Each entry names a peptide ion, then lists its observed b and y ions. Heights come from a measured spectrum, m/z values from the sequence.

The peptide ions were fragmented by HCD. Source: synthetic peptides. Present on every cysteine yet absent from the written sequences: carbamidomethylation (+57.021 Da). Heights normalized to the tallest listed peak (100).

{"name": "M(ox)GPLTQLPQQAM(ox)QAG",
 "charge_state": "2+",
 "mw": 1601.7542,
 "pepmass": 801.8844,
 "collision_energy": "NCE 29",
 "mz_array": [205.064, 275.135, 302.117, 415.201, 422.170, 493.208, 516.249, 621.266, 644.307, 757.391, 846.377, 959.461, 982.503, 1110.561, 1181.598, 1328.634],
 "intensity_array": [5.37, 23.86, 15.89, 18.12, 22.31, 3.87, 17.31, 4.96, 20.64, 87.06, 100.00, 12.79, 10.31, 12.39, 13.75, 7.75],
 "ann": ["b2", "y3", "b3", "b4", "y4", "y5", "b5", "y6", "b6", "b7", "y8", "y9", "b9", "b10", "b11", "b12"]}

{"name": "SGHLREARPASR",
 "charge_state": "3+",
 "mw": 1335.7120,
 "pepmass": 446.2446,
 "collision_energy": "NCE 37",
 "mz_array": [145.061, 175.119, 215.624, 262.151, 282.120, 329.193, 333.188, 393.714, 430.241, 454.246, 551.305, 680.347],
 "intensity_array": [6.15, 62.35, 16.24, 6.35, 31.13, 100.00, 13.23, 9.87, 85.50, 18.74, 16.89, 17.05],
 "ann": ["b2", "y1", "y4^2", "y2", "b3", "y6^2", "y3", "y7^2", "y4", "b8^2", "b5", "b6"]}

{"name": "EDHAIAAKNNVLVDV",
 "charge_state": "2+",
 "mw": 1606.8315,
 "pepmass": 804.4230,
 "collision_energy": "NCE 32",
 "mz_array": [118.086, 233.113, 332.182, 382.136, 445.266, 453.173, 475.738, 532.760, 566.257, 582.294, 637.294, 638.836, 682.388, 688.370, 708.331, 745.884, 836.426, 900.515, 950.469, 971.552, 1042.589, 1064.512, 1155.673, 1163.580, 1226.710, 1276.664],
 "intensity_array": [2.66, 28.34, 8.56, 77.93, 3.68, 100.00, 3.21, 18.99, 58.69, 36.40, 47.12, 28.54, 3.91, 14.23, 43.41, 14.01, 8.27, 5.49, 5.11, 6.38, 16.26, 12.81, 8.18, 14.07, 4.65, 8.69],
 "ann": ["y1", "y2", "y3", "b3", "y4", "b4", "b9^2", "b10^2", "b5", "b11^2", "b6", "b12^2", "y13^2", "b13^2", "b7", "b14^2", "b8", "y8", "b9", "y9", "y10", "b10", "y11", "b11", "y12", "b12"]}

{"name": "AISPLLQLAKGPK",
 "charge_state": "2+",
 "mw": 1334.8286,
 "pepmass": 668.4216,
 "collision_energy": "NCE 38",
 "mz_array": [147.113, 185.128, 244.166, 272.160, 301.187, 369.213, 371.235, 427.777, 429.282, 482.297, 484.319, 500.319, 532.845, 576.361, 595.381, 613.403, 723.440, 741.462, 836.524, 854.546, 967.630, 1064.683, 1151.715],
 "intensity_array": [17.79, 86.96, 20.79, 21.69, 65.48, 6.84, 2.95, 10.43, 43.82, 8.62, 12.27, 50.73, 69.92, 30.32, 4.77, 57.42, 16.43, 70.07, 3.36, 100.00, 42.53, 44.31, 28.64],
 "ann": ["y1", "b2", "y2", "b3", "y3", "b4", "y7^2", "y8^2", "y4", "b5", "y9^2", "y5", "y10^2", "y11^2", "b6", "y6", "b7", "y7", "b8", "y8", "y9", "y10", "y11"]}

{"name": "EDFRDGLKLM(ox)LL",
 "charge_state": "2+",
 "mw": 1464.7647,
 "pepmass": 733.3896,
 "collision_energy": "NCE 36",
 "mz_array": [132.102, 245.077, 245.186, 392.221, 481.241, 537.783, 548.246, 611.300, 611.355, 633.400, 663.273, 667.842, 720.295, 803.506, 833.379, 961.474, 1074.558, 1221.593],
 "intensity_array": [8.25, 7.82, 25.95, 16.04, 5.80, 44.68, 11.83, 10.68, 13.39, 3.68, 22.55, 4.17, 18.57, 7.23, 97.07, 100.00, 30.27, 3.54],
 "ann": ["y1", "b2", "y2", "y3", "b8^2", "b9^2", "b4", "b10^2", "y10^2", "y5", "b5", "b11^2", "b6", "y7", "b7", "b8", "b9", "b10"]}

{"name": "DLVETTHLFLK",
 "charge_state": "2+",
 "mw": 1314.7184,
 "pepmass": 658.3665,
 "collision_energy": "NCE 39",
 "mz_array": [147.113, 229.118, 260.197, 328.187, 379.732, 407.265, 430.255, 457.229, 494.777, 520.349, 657.408, 758.456, 796.384, 859.504, 909.468, 988.546, 1056.536, 1087.615],
 "intensity_array": [28.27, 100.00, 16.47, 10.30, 0.74, 16.37, 2.28, 2.43, 0.92, 13.02, 10.69, 6.98, 5.39, 14.56, 5.88, 13.51, 2.28, 8.18],
 "ann": ["y1", "b2", "y2", "b3", "y6^2", "y3", "y7^2", "b4", "y8^2", "y4", "y5", "y6", "b7", "y7", "b8", "y8", "b9", "y9"]}

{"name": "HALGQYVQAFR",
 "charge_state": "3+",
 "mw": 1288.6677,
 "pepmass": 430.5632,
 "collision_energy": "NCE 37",
 "mz_array": [175.119, 209.103, 322.187, 379.209, 393.224, 507.267, 521.283, 620.352, 670.331, 783.415],
 "intensity_array": [53.96, 71.68, 38.96, 23.86, 38.01, 68.26, 100.00, 28.61, 23.51, 6.53],
 "ann": ["y1", "b2", "y2", "b4", "y3", "b5", "y4", "y5", "b6", "y6"]}

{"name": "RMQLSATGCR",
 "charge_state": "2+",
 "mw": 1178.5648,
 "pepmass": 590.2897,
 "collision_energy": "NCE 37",
 "mz_array": [175.119, 288.149, 335.150, 392.171, 423.219, 493.219, 529.292, 564.256, 616.324, 651.288, 687.361, 764.372, 788.408, 845.430, 892.431, 1005.460, 1023.471],
 "intensity_array": [100.00, 2.04, 2.69, 2.93, 2.70, 2.17, 3.86, 6.59, 6.45, 10.83, 10.96, 8.86, 7.61, 12.83, 12.98, 10.49, 24.01],
 "ann": ["y1", "b2", "y2", "y3", "b8^2", "y4", "b4", "y5", "b5", "y6", "b6", "y7", "b7", "b8", "y8", "b9", "y9"]}

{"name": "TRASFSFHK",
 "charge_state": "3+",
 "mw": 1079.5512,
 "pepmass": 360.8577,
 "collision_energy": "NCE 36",
 "mz_array": [142.589, 147.113, 165.100, 208.616, 258.156, 259.640, 284.172, 329.193, 416.225, 431.240, 518.272, 563.294, 650.326, 665.341],
 "intensity_array": [1.80, 15.87, 6.99, 0.91, 50.20, 5.28, 68.16, 29.27, 100.00, 11.29, 19.12, 10.06, 3.66, 0.88],
 "ann": ["y2^2", "y1", "b3^2", "b4^2", "b2", "y4^2", "y2", "b3", "b4", "y3", "y4", "b5", "b6", "y5"]}

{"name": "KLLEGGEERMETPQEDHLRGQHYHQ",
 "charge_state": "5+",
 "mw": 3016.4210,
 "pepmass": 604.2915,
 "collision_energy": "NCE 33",
 "mz_array": [147.076, 242.186, 284.135, 355.270, 392.532, 424.880, 430.874, 447.199, 458.562, 463.223, 473.889, 484.313, 490.913, 506.775, 519.765, 541.334, 548.926, 572.295, 582.608, 584.258, 588.294, 636.816, 645.808, 687.340, 710.329, 721.336, 727.398, 735.867, 750.371, 764.351, 769.338, 774.359, 799.896, 822.885, 826.372, 845.379, 857.750, 873.409, 888.393, 926.088],
 "intensity_array": [100.00, 27.88, 85.80, 15.16, 19.63, 2.81, 11.32, 17.72, 2.34, 3.36, 2.19, 6.23, 3.01, 7.40, 16.37, 2.37, 40.78, 7.90, 3.73, 6.80, 58.61, 48.97, 33.32, 70.37, 46.14, 3.37, 8.56, 6.13, 6.95, 3.81, 5.12, 14.15, 6.68, 26.82, 6.32, 71.98, 11.61, 7.71, 53.73, 10.60],
 "ann": ["y1", "b2", "y2", "b3", "y9^3", "b11^3", "y10^3", "y3", "b12^3", "y7^2", "y11^3", "b4", "b13^3", "b9^2", "y8^2", "b5", "y13^3", "b10^2", "y14^3", "y4", "y9^2", "b11^2", "y10^2", "b12^2", "y11^2", "y17^3", "b7", "b13^2", "b19^3", "y18^3", "y6", "y12^2", "b14^2", "y13^2", "y20^3", "y21^3", "b22^3", "y14^2", "y22^3", "y23^3"]}

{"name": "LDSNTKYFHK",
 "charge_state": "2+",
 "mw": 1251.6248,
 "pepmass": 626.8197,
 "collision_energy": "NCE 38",
 "mz_array": [147.113, 229.118, 284.172, 316.150, 412.227, 430.193, 431.240, 469.248, 512.764, 570.278, 594.303, 659.336, 722.398, 822.399, 823.446, 937.489, 1024.521, 1139.548],
 "intensity_array": [100.00, 37.70, 42.92, 4.57, 3.15, 4.68, 17.75, 3.19, 7.32, 7.87, 30.57, 3.78, 17.50, 4.87, 13.95, 5.13, 12.19, 10.21],
 "ann": ["y1", "b2", "y2", "b3", "y6^2", "b4", "y3", "y7^2", "y8^2", "y9^2", "y4", "b6", "y5", "b7", "y6", "y7", "y8", "y9"]}